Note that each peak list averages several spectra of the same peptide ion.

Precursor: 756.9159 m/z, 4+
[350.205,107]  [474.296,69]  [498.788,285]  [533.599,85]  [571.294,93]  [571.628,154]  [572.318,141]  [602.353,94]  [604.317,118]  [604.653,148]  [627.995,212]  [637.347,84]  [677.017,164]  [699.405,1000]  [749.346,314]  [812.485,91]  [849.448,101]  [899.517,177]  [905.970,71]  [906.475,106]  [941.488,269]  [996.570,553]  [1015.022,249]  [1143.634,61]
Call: PSPELLIQPHPHHDLVAFPSLPQLVSR, highly likely
Modified residues: none
Matched intensity: 91%
Order taken from the database: P1-L6, I7-D14, L24-R27
Ions assigned: {"350.21": "y6(2+)", "474.30": "y4", "498.79": "y9(2+)", "533.60": "b14(3+)", "571.29": "b15(3+)", "571.63": "b15(3+) isotope", "572.32": "y10(2+)", "602.35": "y5", "604.32": "b16(3+)", "604.65": "b16(3+) isotope", "628.00": "b17(3+)", "637.35": "b6", "677.02": "b18(3+)", "699.41": "y6", "812.49": "y7", "899.52": "y8", "905.97": "b16(2+)", "906.48": "b16(2+) isotope", "941.49": "b17(2+)", "996.57": "y9", "1015.02": "b18(2+)", "1143.63": "y10"}

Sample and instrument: The sample is from Zea mays. The data were collected using CID fragmentation.